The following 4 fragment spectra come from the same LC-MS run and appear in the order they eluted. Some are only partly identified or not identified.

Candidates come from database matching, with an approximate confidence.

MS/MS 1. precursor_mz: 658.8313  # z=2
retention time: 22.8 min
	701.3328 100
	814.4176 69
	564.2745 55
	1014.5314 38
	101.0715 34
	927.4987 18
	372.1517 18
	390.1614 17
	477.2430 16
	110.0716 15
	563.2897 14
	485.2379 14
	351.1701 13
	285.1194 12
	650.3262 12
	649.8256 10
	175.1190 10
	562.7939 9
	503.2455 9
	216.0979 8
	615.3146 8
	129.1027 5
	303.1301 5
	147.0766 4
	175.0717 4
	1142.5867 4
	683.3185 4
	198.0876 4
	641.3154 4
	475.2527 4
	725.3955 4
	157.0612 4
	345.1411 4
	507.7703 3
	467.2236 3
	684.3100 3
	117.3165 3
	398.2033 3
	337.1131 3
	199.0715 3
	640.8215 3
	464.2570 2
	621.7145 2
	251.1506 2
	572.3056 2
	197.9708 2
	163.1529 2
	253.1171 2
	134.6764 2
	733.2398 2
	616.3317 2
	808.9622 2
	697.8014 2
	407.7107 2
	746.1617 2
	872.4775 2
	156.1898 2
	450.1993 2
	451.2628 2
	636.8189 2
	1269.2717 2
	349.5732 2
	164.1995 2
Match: TNEKVELQELN
ID confidence: moderate, 80%
Peaks accounted for: 101.0715 Imm-Q, 198.0876 b2-H2O, 199.0715 b2-NH3, 216.0979 b2, 345.1411 b3, 351.1701 b6(2+), 485.2379 y4-H2O, 503.2455 y4, 572.3056 b5, 616.3317 y5, 649.8256 prec-H2O(2+), 650.3262 prec-NH3(2+), 684.3100 b6-NH3, 701.3328 b6, 814.4176 b7

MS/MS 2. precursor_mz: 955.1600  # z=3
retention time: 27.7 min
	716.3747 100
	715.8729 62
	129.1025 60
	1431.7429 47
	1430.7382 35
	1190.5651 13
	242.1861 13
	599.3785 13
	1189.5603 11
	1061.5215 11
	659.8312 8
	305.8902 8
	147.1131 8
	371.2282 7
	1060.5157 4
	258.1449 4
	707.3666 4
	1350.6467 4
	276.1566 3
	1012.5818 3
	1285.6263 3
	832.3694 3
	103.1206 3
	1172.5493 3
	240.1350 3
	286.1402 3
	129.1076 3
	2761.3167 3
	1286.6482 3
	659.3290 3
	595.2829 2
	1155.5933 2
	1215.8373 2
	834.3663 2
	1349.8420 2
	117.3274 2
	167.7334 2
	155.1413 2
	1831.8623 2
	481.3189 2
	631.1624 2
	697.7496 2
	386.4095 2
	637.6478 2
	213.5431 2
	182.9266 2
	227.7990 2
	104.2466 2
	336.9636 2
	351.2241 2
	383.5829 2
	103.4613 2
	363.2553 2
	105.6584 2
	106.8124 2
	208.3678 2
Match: no confident match

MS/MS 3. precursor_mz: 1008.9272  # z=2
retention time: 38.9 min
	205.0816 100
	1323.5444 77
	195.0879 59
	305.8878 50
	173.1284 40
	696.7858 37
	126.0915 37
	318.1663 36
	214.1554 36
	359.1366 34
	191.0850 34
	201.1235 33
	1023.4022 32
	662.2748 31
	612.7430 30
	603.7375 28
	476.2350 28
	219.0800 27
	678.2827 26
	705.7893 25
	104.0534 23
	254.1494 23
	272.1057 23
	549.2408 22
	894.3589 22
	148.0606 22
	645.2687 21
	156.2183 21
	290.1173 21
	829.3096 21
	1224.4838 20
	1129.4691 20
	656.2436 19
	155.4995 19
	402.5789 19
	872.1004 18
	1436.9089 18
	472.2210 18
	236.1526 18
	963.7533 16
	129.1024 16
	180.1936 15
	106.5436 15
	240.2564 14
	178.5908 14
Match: GHPQEESEESNVSMASLGE
ID confidence: very strong, 99%
Error: +1.0 ppm; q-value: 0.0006; Order taken from the database: G1-H2, P3-E5, S7-E8, S10-N11, A15-S16
Peaks accounted for: 104.0534 Imm-M, 148.0606 y1, 173.1284 SL-CO internal, 191.0850 SM-CO internal, 195.0879 b2, 201.1235 SL internal, 205.0816 y2, 219.0800 SM internal, 272.1057 SMA-H2O internal, 290.1173 SMA internal, 318.1663 y3, 476.2350 y5, 549.2408 b5, 603.7375 b11-H2O(2+), 612.7430 b11(2+), 662.2748 b12(2+), 678.2827 b6, 696.7858 b13-H2O(2+), 705.7893 b13(2+), 894.3589 b8, 1023.4022 b9, 1224.4838 b11, 1323.5444 b12

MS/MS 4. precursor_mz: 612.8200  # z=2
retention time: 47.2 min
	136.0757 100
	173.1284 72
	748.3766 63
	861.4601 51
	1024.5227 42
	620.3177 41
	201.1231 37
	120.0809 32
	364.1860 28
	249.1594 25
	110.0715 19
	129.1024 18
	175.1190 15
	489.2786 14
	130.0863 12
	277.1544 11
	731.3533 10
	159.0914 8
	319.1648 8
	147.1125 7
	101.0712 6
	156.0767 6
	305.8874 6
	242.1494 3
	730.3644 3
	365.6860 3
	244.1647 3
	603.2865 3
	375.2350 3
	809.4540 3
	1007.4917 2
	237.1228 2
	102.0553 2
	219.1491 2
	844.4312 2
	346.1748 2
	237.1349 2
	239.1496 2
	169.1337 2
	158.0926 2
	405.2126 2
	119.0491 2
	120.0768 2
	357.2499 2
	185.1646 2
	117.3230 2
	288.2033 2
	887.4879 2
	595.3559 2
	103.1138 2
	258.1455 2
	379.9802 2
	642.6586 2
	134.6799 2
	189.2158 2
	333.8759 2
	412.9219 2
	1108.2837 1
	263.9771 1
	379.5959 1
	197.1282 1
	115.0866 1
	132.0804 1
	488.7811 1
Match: TVYLQMNSLR
ID confidence: very strong, 99%
Error: -6.4 ppm; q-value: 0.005; Order taken from the database: T1-V2
Peaks accounted for: 101.0712 Imm-Q, 136.0757 Imm-Y, 158.0926 y1-NH3, 173.1284 a2, 175.1190 y1, 201.1231 b2, 242.1494 LQ internal, 249.1594 YL-CO internal, 277.1544 YL internal, 288.2033 y2, 346.1748 b3-H2O, 364.1860 b3, 365.6860 y6-H2O(2+), 375.2350 y3, 405.2126 YLQ internal, 489.2786 y4, 603.2865 y5-NH3, 620.3177 y5, 730.3644 y6-H2O, 731.3533 y6-NH3, 748.3766 y6, 844.4312 y7-NH3, 861.4601 y7, 1007.4917 y8-NH3, 1024.5227 y8

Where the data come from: The sample under study is from Homo sapiens. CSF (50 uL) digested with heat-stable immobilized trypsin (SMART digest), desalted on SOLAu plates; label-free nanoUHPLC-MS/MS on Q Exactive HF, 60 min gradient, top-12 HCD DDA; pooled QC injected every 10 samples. Recorded for this sample: material: cerebrospinal fluid. The proteins were cleaved with trypsin. For these measurements the instrument was Q Exactive HF.